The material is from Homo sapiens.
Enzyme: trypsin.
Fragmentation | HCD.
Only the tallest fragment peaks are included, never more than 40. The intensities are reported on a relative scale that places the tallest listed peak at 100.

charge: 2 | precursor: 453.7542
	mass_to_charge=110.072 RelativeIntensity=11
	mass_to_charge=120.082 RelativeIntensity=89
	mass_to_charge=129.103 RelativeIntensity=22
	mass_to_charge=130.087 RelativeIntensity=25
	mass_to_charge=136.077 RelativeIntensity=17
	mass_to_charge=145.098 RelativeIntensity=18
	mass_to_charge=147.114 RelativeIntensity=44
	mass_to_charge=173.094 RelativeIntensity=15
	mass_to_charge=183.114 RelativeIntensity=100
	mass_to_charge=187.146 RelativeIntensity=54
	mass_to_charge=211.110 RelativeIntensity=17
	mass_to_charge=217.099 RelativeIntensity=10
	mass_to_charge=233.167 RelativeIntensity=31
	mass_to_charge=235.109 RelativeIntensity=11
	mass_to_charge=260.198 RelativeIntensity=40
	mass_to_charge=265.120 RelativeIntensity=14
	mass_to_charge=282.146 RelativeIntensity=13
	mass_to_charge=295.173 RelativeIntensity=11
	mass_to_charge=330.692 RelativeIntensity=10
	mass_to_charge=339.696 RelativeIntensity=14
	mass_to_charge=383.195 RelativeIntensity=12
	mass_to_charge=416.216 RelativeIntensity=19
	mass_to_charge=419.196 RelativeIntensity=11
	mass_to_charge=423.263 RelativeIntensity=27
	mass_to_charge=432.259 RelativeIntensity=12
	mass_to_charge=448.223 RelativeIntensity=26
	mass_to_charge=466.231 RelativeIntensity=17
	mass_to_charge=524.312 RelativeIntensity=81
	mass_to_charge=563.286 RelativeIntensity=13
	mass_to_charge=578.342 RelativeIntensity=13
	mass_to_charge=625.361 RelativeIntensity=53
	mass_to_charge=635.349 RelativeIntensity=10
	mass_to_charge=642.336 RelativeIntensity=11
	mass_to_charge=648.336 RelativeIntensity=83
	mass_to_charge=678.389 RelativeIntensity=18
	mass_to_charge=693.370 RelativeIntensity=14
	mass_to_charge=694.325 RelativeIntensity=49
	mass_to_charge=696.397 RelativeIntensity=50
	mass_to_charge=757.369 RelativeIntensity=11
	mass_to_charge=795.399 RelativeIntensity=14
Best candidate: [-17.0265]-QVATTYIK
Confidence in the match: 99%
Chemical formula: C42H67N9O13; Calculated monoisotopic mass: 905.4858 Da; Error: +8.8 ppm; Explained intensity: 54%; Bond coverage: 6 of 7; Source protein: Thyrotropin-releasing hormone-degrading ectoenzyme (TRHDE, Q9UKU6); Residues: 829-836; Species: Homo sapiens; Measured neutral mass: 905.494 Da
Annotated peaks: y1 = 147.114 | y2 = 260.198 | y3 = 423.263 | y4 = 524.312 | y5 = 625.361 | y6 = 696.397 | b2 = 211.110 | b3 = 282.146 | b4 = 383.195 | y1-H2O = 129.103 | y1-NH3 = 130.087 | y6-H2O = 678.389 | y6-H2O^2 = 339.696 | b3-NH3 = 265.120 | b5-H2O = 466.231 | a2 = 183.114 | internal-AT-CO = 145.098 | internal-AT = 173.094 | imm Y = 136.077